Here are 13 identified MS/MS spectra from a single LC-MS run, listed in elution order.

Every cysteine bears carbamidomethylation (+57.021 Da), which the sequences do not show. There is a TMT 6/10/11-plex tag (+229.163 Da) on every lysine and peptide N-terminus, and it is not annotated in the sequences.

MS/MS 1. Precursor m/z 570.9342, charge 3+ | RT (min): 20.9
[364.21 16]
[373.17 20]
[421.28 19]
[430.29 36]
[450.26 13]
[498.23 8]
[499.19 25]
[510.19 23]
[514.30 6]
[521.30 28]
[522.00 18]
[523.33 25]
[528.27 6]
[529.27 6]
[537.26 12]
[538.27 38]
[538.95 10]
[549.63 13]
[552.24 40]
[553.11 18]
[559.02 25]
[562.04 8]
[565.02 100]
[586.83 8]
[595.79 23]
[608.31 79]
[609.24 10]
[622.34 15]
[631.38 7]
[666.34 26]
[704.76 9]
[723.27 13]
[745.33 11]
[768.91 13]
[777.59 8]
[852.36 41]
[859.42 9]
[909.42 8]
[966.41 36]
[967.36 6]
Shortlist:
#1 CFEGEGGHSAFQR (very high, 99%)
Precursor mass error: +1.4 ppm
Peaks accounted for:
[364.21 16] "y6-H2O++"
[373.17 20] "y6++"
[421.28 19] "?"
[430.29 36] "y8++"
[450.26 13] "y3+"
[498.23 8] "?"
[499.19 25] "?"
[510.19 23] "?"
[514.30 6] "y10-H2O++"
[521.30 28] "y4+"
[522.00 18] "?"
[523.33 25] "y10++"
[528.27 6] "?"
[529.27 6] "?"
[537.26 12] "b2+"
[538.27 38] "?"
[538.95 10] "?"
[549.63 13] "?"
[552.24 40] "b8++"
[553.11 18] "?"
[559.02 25] "?"
[562.04 8] "?"
[565.02 100] "parent-H2O+++"
[586.83 8] "b9-H2O++"
[595.79 23] "b9++"
[608.31 79] "y5+"
[609.24 10] "y5+ M+1"
[622.34 15] "b10-H2O++"
[631.38 7] "b10++"
[666.34 26] "b3+"
[704.76 9] "b11++"
[723.27 13] "b4+"
[745.33 11] "y6+"
[768.91 13] "b12++"
[777.59 8] "?"
[852.36 41] "b5+"
[859.42 9] "y8+"
[909.42 8] "b6+"
[966.41 36] "b7+"
[967.36 6] "b7+ M+1"

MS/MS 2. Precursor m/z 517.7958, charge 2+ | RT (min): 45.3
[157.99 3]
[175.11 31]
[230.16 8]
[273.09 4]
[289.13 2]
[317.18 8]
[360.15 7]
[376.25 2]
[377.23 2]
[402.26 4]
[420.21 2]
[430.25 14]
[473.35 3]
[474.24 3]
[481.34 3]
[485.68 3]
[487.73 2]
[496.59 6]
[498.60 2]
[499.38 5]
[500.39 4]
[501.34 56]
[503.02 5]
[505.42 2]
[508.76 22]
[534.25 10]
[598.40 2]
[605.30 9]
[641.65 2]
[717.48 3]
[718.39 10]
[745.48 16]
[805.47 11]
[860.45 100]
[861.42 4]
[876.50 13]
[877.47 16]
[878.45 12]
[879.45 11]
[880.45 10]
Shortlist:
#1 SLAPFDR (very high, 99%)
Precursor mass error: +1.1 ppm
Peaks accounted for:
[157.99 3] "y1-NH3+"
[175.11 31] "y1+"
[230.16 8] "?"
[273.09 4] "y2-NH3+"
[289.13 2] "a1+"
[317.18 8] "b1+"
[360.15 7] "?"
[376.25 2] "?"
[377.23 2] "?"
[402.26 4] "a2+"
[420.21 2] "y3-NH3+"
[430.25 14] "b2+"
[473.35 3] "a3+"
[474.24 3] "?"
[481.34 3] "?"
[485.68 3] "?"
[487.73 2] "?"
[496.59 6] "?"
[498.60 2] "?"
[499.38 5] "?"
[500.39 4] "?"
[501.34 56] "b3+"
[503.02 5] "?"
[505.42 2] "?"
[508.76 22] "parent-H2O++"
[534.25 10] "y4+"
[598.40 2] "b4+"
[605.30 9] "y5+"
[641.65 2] "?"
[717.48 3] "a5+"
[718.39 10] "y6+"
[745.48 16] "b5+"
[805.47 11] "?"
[860.45 100] "b6+"
[861.42 4] "b6+ M+1"
[876.50 13] "?"
[877.47 16] "?"
[878.45 12] "?"
[879.45 11] "?"
[880.45 10] "?"

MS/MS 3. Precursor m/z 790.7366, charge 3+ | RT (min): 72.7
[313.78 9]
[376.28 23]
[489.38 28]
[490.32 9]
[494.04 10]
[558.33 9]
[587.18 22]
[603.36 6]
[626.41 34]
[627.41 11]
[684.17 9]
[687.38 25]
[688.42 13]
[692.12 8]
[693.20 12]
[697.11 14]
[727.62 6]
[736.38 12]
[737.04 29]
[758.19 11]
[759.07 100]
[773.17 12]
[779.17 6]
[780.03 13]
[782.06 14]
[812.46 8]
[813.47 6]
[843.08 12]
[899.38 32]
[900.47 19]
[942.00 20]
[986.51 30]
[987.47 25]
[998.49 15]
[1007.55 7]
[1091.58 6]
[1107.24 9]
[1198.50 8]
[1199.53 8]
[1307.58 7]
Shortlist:
#1 QAEEPDSPDSVSSWHLK (very high, 99%)
Precursor mass error: -1.1 ppm
Peaks accounted for:
[313.78 9] "y3++"
[376.28 23] "y1+"
[489.38 28] "y2+"
[490.32 9] "y2+ M+1"
[494.04 10] "y6++ or b7++"
[558.33 9] "b3+"
[587.18 22] "y8++"
[603.36 6] "?"
[626.41 34] "y3+"
[627.41 11] "y3+ M+1"
[684.17 9] "?"
[687.38 25] "b4+"
[688.42 13] "b4+ M+1"
[692.12 8] "?"
[693.20 12] "y10++ or b11++"
[697.11 14] "?"
[727.62 6] "?"
[736.38 12] "y11++ or b12++"
[737.04 29] "?"
[758.19 11] "?"
[759.07 100] "?"
[773.17 12] "?"
[779.17 6] "?"
[780.03 13] "b13++"
[782.06 14] "?"
[812.46 8] "y4+"
[813.47 6] "?"
[843.08 12] "?"
[899.38 32] "b6+"
[900.47 19] "b6+ M+1"
[942.00 20] "?"
[986.51 30] "y6+"
[987.47 25] "?"
[998.49 15] "?"
[1007.55 7] "?"
[1091.58 6] "?"
[1107.24 9] "?"
[1198.50 8] "b9+"
[1199.53 8] "?"
[1307.58 7] "?"

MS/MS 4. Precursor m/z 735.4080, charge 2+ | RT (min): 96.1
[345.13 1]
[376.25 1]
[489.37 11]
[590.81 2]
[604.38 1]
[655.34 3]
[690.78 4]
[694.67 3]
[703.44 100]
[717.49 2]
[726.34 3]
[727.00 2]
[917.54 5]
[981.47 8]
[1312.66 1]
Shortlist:
#1 DFNM(+15.99)IDLK (high, 90%)
Precursor mass error: +0.9 ppm
Peaks accounted for:
[345.13 1] "b1+"
[376.25 1] "y1+"
[489.37 11] "y2+"
[590.81 2] "?"
[604.38 1] "y3+"
[655.34 3] "?"
[690.78 4] "?"
[694.67 3] "?"
[703.44 100] "?"
[717.49 2] "y4+"
[726.34 3] "parent-H2O++"
[727.00 2] "?"
[917.54 5] "?"
[981.47 8] "b6+"
[1312.66 1] "?"

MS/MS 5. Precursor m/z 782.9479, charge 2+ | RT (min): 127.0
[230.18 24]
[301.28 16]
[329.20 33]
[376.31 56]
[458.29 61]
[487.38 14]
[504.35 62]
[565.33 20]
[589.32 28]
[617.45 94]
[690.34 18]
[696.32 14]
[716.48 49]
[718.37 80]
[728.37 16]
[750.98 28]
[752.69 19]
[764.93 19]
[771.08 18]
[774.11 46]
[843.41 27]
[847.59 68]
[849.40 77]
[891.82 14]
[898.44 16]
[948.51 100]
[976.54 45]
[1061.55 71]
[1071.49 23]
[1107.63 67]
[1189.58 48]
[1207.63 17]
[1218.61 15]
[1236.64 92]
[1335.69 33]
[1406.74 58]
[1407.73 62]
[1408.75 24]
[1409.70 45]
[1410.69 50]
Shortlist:
#1 VEMEMVLQK (very high, 99%)
Precursor mass error: +2.7 ppm
Peaks accounted for:
[230.18 24] "?"
[301.28 16] "a1+"
[329.20 33] "b1+"
[376.31 56] "y1+"
[458.29 61] "b2+"
[487.38 14] "y2-NH3+"
[504.35 62] "y2+"
[565.33 20] "?"
[589.32 28] "b3+"
[617.45 94] "y3+"
[690.34 18] "a4+"
[696.32 14] "?"
[716.48 49] "y4+"
[718.37 80] "b4+"
[728.37 16] "?"
[750.98 28] "?"
[752.69 19] "?"
[764.93 19] "?"
[771.08 18] "?"
[774.11 46] "parent-H2O++"
[843.41 27] "?"
[847.59 68] "y5+"
[849.40 77] "b5+"
[891.82 14] "?"
[898.44 16] "?"
[948.51 100] "b6+"
[976.54 45] "y6+"
[1061.55 71] "b7+"
[1071.49 23] "?"
[1107.63 67] "y7+"
[1189.58 48] "b8+"
[1207.63 17] "?"
[1218.61 15] "y8-H2O+"
[1236.64 92] "y8+"
[1335.69 33] "?"
[1406.74 58] "?"
[1407.73 62] "?"
[1408.75 24] "?"
[1409.70 45] "?"
[1410.69 50] "?"

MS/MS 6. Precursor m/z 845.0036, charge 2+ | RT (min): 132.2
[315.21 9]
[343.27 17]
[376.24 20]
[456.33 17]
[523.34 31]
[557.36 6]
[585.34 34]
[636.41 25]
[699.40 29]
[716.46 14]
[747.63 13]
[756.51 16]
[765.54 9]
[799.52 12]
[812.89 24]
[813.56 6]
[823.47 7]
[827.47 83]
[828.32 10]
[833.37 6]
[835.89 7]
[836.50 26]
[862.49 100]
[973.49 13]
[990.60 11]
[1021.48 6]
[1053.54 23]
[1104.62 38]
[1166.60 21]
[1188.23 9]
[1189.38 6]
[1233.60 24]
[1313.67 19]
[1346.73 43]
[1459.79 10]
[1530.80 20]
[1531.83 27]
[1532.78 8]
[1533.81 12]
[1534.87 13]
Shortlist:
#1 ILENQPEIFK (very high, 99%)
Precursor mass error: +0.7 ppm
Peaks accounted for:
[315.21 9] "a1+"
[343.27 17] "b1+"
[376.24 20] "y1+"
[456.33 17] "b2+"
[523.34 31] "y2+"
[557.36 6] "a3+"
[585.34 34] "b3+"
[636.41 25] "y3+"
[699.40 29] "b4+"
[716.46 14] "?"
[747.63 13] "?"
[756.51 16] "?"
[765.54 9] "y4+"
[799.52 12] "a5+"
[812.89 24] "?"
[813.56 6] "?"
[823.47 7] "?"
[827.47 83] "b5+"
[828.32 10] "b5+ M+1"
[833.37 6] "?"
[835.89 7] "parent-H2O++"
[836.50 26] "?"
[862.49 100] "y5+"
[973.49 13] "y6-NH3+"
[990.60 11] "y6+"
[1021.48 6] "?"
[1053.54 23] "b7+"
[1104.62 38] "y7+"
[1166.60 21] "b8+"
[1188.23 9] "?"
[1189.38 6] "?"
[1233.60 24] "y8+"
[1313.67 19] "b9+"
[1346.73 43] "y9+"
[1459.79 10] "?"
[1530.80 20] "?"
[1531.83 27] "?"
[1532.78 8] "?"
[1533.81 12] "?"
[1534.87 13] "?"

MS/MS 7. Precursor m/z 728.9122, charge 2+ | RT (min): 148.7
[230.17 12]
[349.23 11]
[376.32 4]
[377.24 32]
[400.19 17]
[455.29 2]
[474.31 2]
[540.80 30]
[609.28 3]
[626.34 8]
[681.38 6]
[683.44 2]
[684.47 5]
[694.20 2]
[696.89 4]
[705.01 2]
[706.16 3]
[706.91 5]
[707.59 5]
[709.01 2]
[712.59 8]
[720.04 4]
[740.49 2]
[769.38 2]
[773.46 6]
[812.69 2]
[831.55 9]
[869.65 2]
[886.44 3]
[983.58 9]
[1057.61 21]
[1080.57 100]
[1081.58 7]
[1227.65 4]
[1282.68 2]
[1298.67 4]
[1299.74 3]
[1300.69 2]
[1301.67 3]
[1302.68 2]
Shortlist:
#1 FPPLFPEGPAR (very high, 99%)
Precursor mass error: +1.5 ppm
Peaks accounted for:
[230.17 12] "?"
[349.23 11] "a1+"
[376.32 4] "?"
[377.24 32] "b1+"
[400.19 17] "y4+"
[455.29 2] "?"
[474.31 2] "b2+"
[540.80 30] "y10++"
[609.28 3] "y6-NH3+"
[626.34 8] "y6+"
[681.38 6] "?"
[683.44 2] "?"
[684.47 5] "b4+"
[694.20 2] "?"
[696.89 4] "?"
[705.01 2] "?"
[706.16 3] "?"
[706.91 5] "?"
[707.59 5] "?"
[709.01 2] "?"
[712.59 8] "?"
[720.04 4] "parent-H2O++"
[740.49 2] "?"
[769.38 2] "?"
[773.46 6] "y7+"
[812.69 2] "?"
[831.55 9] "b5+"
[869.65 2] "?"
[886.44 3] "y8+"
[983.58 9] "y9+"
[1057.61 21] "b7+"
[1080.57 100] "y10+"
[1081.58 7] "y10+ M+1"
[1227.65 4] "?"
[1282.68 2] "b10+"
[1298.67 4] "?"
[1299.74 3] "?"
[1300.69 2] "?"
[1301.67 3] "?"
[1302.68 2] "?"

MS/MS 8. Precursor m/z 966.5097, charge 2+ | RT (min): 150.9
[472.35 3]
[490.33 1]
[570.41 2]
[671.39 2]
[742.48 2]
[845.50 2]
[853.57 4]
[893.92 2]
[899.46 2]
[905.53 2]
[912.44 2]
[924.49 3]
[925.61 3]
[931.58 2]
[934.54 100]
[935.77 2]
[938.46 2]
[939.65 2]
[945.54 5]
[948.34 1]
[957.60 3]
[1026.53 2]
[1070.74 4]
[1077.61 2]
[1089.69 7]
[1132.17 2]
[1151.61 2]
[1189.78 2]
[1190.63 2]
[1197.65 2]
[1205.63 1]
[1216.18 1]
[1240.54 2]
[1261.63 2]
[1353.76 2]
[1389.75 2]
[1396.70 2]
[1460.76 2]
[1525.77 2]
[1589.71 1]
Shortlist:
#1 LEAQAYTAYLSGM(+15.99)LR (high, 90%)
Precursor mass error: +1.2 ppm
Peaks accounted for:
[472.35 3] "b2+"
[490.33 1] "?"
[570.41 2] "?"
[671.39 2] "b4+"
[742.48 2] "b5+"
[845.50 2] "?"
[853.57 4] "?"
[893.92 2] "?"
[899.46 2] "?"
[905.53 2] "b6+"
[912.44 2] "?"
[924.49 3] "?"
[925.61 3] "?"
[931.58 2] "?"
[934.54 100] "?"
[935.77 2] "?"
[938.46 2] "?"
[939.65 2] "?"
[945.54 5] "?"
[948.34 1] "?"
[957.60 3] "parent-H2O++"
[1026.53 2] "?"
[1070.74 4] "?"
[1077.61 2] "b8+"
[1089.69 7] "?"
[1132.17 2] "?"
[1151.61 2] "?"
[1189.78 2] "?"
[1190.63 2] "?"
[1197.65 2] "?"
[1205.63 1] "?"
[1216.18 1] "?"
[1240.54 2] "?"
[1261.63 2] "y11+"
[1353.76 2] "b10+"
[1389.75 2] "?"
[1396.70 2] "?"
[1460.76 2] "y13+"
[1525.77 2] "?"
[1589.71 1] "?"

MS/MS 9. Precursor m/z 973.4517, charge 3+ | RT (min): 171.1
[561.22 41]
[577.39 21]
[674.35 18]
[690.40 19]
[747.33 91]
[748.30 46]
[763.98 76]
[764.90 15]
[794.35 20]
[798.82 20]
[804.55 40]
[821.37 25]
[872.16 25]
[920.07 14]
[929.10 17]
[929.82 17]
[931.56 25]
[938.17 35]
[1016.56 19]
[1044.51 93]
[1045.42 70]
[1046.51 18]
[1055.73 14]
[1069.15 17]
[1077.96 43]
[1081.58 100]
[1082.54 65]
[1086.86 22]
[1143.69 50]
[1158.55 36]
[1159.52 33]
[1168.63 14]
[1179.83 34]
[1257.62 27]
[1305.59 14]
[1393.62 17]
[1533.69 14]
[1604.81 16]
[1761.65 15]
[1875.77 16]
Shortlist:
#1 TEDVM(+15.99)FISDNESFNPSLWEEQR (high, 90%)
Precursor mass error: +1.8 ppm
Peaks accounted for:
[561.22 41] "y4+"
[577.39 21] "?"
[674.35 18] "b4+"
[690.40 19] "?"
[747.33 91] "y5+"
[748.30 46] "y5+ M+1"
[763.98 76] "b11++"
[764.90 15] "?"
[794.35 20] "?"
[798.82 20] "b12-H2O++ or b12-NH3++"
[804.55 40] "?"
[821.37 25] "b5+"
[872.16 25] "b13-H2O++"
[920.07 14] "?"
[929.10 17] "b14-H2O++"
[929.82 17] "?"
[931.56 25] "?"
[938.17 35] "b14++"
[1016.56 19] "?"
[1044.51 93] "y8+"
[1045.42 70] "y8+ M+1"
[1046.51 18] "?"
[1055.73 14] "?"
[1069.15 17] "?"
[1077.96 43] "?"
[1081.58 100] "b7+"
[1082.54 65] "b7+ M+1"
[1086.86 22] "b17++"
[1143.69 50] "?"
[1158.55 36] "y9+"
[1159.52 33] "y9+ M+1"
[1168.63 14] "b8+"
[1179.83 34] "b18++"
[1257.62 27] "?"
[1305.59 14] "y10+"
[1393.62 17] "?"
[1533.69 14] "?"
[1604.81 16] "?"
[1761.65 15] "?"
[1875.77 16] "?"

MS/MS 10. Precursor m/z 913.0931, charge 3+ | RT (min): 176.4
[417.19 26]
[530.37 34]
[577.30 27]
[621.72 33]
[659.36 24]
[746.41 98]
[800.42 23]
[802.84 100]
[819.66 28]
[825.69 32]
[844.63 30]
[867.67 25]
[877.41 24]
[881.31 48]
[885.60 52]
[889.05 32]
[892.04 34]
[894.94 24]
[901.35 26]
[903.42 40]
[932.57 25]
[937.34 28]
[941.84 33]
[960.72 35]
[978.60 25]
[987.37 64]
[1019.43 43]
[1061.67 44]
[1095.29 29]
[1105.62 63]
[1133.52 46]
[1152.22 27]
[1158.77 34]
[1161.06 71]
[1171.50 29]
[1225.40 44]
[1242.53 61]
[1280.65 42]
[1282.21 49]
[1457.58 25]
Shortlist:
#1 CQQMCSFASQFNSSVSELELR (very high, 99%)
Precursor mass error: +2.4 ppm
Peaks accounted for:
[417.19 26] "y3+"
[530.37 34] "y4+"
[577.30 27] "?"
[621.72 33] "?"
[659.36 24] "y5+"
[746.41 98] "y6+"
[800.42 23] "?"
[802.84 100] "b11++"
[819.66 28] "?"
[825.69 32] "?"
[844.63 30] "?"
[867.67 25] "?"
[877.41 24] "?"
[881.31 48] "?"
[885.60 52] "?"
[889.05 32] "?"
[892.04 34] "?"
[894.94 24] "?"
[901.35 26] "y16++"
[903.42 40] "b13++"
[932.57 25] "y8+"
[937.34 28] "b5+"
[941.84 33] "?"
[960.72 35] "?"
[978.60 25] "?"
[987.37 64] "?"
[1019.43 43] "y9+"
[1061.67 44] "?"
[1095.29 29] "?"
[1105.62 63] "?"
[1133.52 46] "y10+"
[1152.22 27] "b18-H2O++"
[1158.77 34] "?"
[1161.06 71] "b18++"
[1171.50 29] "b7+"
[1225.40 44] "b19++"
[1242.53 61] "b8+"
[1280.65 42] "y11+"
[1282.21 49] "b20++"
[1457.58 25] "b10+"

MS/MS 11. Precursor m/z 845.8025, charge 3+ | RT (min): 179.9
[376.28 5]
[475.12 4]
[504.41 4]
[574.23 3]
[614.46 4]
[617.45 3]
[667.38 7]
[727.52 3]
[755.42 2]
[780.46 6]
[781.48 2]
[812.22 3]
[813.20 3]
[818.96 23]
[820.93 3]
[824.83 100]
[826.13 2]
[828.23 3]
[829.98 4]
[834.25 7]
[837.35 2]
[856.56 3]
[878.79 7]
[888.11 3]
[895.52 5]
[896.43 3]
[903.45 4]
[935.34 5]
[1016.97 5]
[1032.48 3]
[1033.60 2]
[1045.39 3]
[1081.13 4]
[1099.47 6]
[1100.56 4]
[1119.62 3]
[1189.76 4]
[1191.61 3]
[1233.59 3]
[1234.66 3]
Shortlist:
#1 SLAILESM(+15.99)VLNSHDLYQK (very high, 99%)
Precursor mass error: +1.4 ppm
Peaks accounted for:
[376.28 5] "y1+"
[475.12 4] "?"
[504.41 4] "y2+"
[574.23 3] "?"
[614.46 4] "b4+"
[617.45 3] "?"
[667.38 7] "y3+"
[727.52 3] "b5+"
[755.42 2] "?"
[780.46 6] "y4+"
[781.48 2] "y4+ M+1"
[812.22 3] "?"
[813.20 3] "?"
[818.96 23] "?"
[820.93 3] "b13++"
[824.83 100] "?"
[826.13 2] "?"
[828.23 3] "?"
[829.98 4] "?"
[834.25 7] "?"
[837.35 2] "?"
[856.56 3] "b6+"
[878.79 7] "?"
[888.11 3] "?"
[895.52 5] "y5+"
[896.43 3] "y5+ M+1"
[903.45 4] "?"
[935.34 5] "?"
[1016.97 5] "?"
[1032.48 3] "y6+"
[1033.60 2] "y6+ M+1"
[1045.39 3] "?"
[1081.13 4] "?"
[1099.47 6] "?"
[1100.56 4] "?"
[1119.62 3] "y7+"
[1189.76 4] "b9+"
[1191.61 3] "?"
[1233.59 3] "y8+"
[1234.66 3] "?"

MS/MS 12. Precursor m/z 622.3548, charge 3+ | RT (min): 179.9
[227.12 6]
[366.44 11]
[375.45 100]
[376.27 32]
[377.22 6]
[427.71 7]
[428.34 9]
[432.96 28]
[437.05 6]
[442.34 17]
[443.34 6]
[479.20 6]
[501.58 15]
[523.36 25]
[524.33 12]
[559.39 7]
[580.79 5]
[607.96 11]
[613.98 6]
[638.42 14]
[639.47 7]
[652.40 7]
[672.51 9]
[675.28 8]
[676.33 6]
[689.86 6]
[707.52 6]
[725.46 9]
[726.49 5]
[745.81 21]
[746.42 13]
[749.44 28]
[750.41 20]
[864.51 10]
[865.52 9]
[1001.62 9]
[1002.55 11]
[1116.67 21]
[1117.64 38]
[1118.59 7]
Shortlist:
#1 LVPVSFEDPEFK (very high, 99%)
Precursor mass error: +2.0 ppm
Peaks accounted for:
[227.12 6] "?"
[366.44 11] "?"
[375.45 100] "y4++"
[376.27 32] "y1+"
[377.22 6] "y1+ M+1"
[427.71 7] "b6-H2O++"
[428.34 9] "?"
[432.96 28] "y5++"
[437.05 6] "b6++"
[442.34 17] "b2+"
[443.34 6] "b2+ M+1"
[479.20 6] "?"
[501.58 15] "b7++"
[523.36 25] "y2+"
[524.33 12] "?"
[559.39 7] "?"
[580.79 5] "?"
[607.96 11] "?"
[613.98 6] "?"
[638.42 14] "b4+"
[639.47 7] "b4+ M+1"
[652.40 7] "y3+"
[672.51 9] "?"
[675.28 8] "?"
[676.33 6] "?"
[689.86 6] "?"
[707.52 6] "b5-H2O+"
[725.46 9] "b5+"
[726.49 5] "b5+ M+1"
[745.81 21] "b11++"
[746.42 13] "?"
[749.44 28] "y4+"
[750.41 20] "?"
[864.51 10] "y5+"
[865.52 9] "?"
[1001.62 9] "b7+"
[1002.55 11] "?"
[1116.67 21] "b8+"
[1117.64 38] "?"
[1118.59 7] "?"

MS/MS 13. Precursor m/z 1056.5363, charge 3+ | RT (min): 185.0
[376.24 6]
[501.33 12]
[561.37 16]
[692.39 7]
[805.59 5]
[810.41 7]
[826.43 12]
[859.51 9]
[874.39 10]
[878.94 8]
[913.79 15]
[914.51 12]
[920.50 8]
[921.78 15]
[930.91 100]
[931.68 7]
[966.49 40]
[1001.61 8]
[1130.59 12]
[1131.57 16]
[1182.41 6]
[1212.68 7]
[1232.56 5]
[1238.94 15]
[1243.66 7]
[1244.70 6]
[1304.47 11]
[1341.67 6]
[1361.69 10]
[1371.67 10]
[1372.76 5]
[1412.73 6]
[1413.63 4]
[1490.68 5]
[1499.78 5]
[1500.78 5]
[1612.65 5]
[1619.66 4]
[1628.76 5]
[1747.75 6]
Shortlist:
#1 EQTTGLAAELQQQQAEYEDLMGQK (very high, 99%)
Precursor mass error: +0.4 ppm
Peaks accounted for:
[376.24 6] "y1+"
[501.33 12] "b8++"
[561.37 16] "y3+"
[692.39 7] "y4+"
[805.59 5] "?"
[810.41 7] "?"
[826.43 12] "?"
[859.51 9] "b6+"
[874.39 10] "?"
[878.94 8] "b14++"
[913.79 15] "b15++"
[914.51 12] "?"
[920.50 8] "y6+"
[921.78 15] "?"
[930.91 100] "?"
[931.68 7] "?"
[966.49 40] "?"
[1001.61 8] "b8+"
[1130.59 12] "b9+"
[1131.57 16] "?"
[1182.41 6] "?"
[1212.68 7] "y8+"
[1232.56 5] "?"
[1238.94 15] "b20++"
[1243.66 7] "b10+"
[1244.70 6] "b10+ M+1"
[1304.47 11] "b21++"
[1341.67 6] "y9+"
[1361.69 10] "?"
[1371.67 10] "b11+"
[1372.76 5] "b11+ M+1"
[1412.73 6] "y10+"
[1413.63 4] "y10+ M+1"
[1490.68 5] "?"
[1499.78 5] "b12+"
[1500.78 5] "b12+ M+1"
[1612.65 5] "?"
[1619.66 4] "?"
[1628.76 5] "?"
[1747.75 6] "?"

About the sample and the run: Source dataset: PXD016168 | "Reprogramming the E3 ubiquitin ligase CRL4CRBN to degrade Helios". The sample originates from Homo sapiens. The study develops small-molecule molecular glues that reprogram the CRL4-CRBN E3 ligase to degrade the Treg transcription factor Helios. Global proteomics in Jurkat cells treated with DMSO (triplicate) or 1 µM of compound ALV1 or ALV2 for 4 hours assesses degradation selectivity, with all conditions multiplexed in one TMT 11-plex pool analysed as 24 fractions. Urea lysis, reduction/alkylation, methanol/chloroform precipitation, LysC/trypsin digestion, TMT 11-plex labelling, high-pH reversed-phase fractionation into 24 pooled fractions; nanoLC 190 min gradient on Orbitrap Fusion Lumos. Conditions of this sample: run type: fraction series; strain: Jurkat; material: cells; health: T-cell acute lymphoblastic leukemia cell line; time: 4 hours; tmt channels: vehicle (DMSO) x3, ALV1 1 µM, ALV2 1 µM; fraction: 3. Proteolytic enzyme: trypsin. The peptide ions were fragmented by CID; the mass spectrometer was Orbitrap Fusion Lumos. The fragment scans are low resolution (about ±0.5 m/z).